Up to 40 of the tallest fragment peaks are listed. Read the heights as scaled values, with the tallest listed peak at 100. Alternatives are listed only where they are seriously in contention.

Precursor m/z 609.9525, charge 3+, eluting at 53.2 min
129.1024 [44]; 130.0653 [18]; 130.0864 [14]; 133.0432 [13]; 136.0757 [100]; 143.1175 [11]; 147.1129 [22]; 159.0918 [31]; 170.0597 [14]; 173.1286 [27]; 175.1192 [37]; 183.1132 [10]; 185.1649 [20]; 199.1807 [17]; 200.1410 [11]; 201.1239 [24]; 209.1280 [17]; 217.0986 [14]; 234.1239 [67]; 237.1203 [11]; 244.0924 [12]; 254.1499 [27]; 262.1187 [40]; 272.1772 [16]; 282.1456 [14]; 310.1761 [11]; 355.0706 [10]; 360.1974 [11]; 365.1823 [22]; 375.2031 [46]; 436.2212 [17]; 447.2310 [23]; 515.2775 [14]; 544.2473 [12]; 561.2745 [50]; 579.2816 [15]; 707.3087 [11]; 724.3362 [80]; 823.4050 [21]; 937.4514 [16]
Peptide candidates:
* NFILDQC(+57.02)NVYNSGQR - 99%
Formula: C77H118N24O26S
Monoisotopic mass: 1826.8370 Da
Mass error: -0.7 ppm
Matched intensity: 55%
Backbone bonds with an ion: 9 of 14
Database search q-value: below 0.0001
Source protein: Heterogeneous nuclear ribonucleoprotein U-like protein 2 (HNRNPUL2, Q1KMD3)
Protein's organism: Homo sapiens
Peaks accounted for: 136.0757: imm. Y; 724.3362: y6; 234.1239: a2; 561.2745: y5; 375.2031: b3; 262.1187: b2; 175.1192: y1; 447.2310: y4; 823.4050: y7; 937.4514: y8; 133.0432: imm. C(cam); 244.0924: DQ internal; 544.2473: y5-NH3; 707.3087: y6-NH3; 360.1974: y3

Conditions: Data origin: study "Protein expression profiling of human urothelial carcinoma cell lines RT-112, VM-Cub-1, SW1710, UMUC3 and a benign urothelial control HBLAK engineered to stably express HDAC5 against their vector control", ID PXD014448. Derived from Homo sapiens. Protease for the digest: trypsin. For these measurements the instrument was Q Exactive and fragmentation was done by HCD.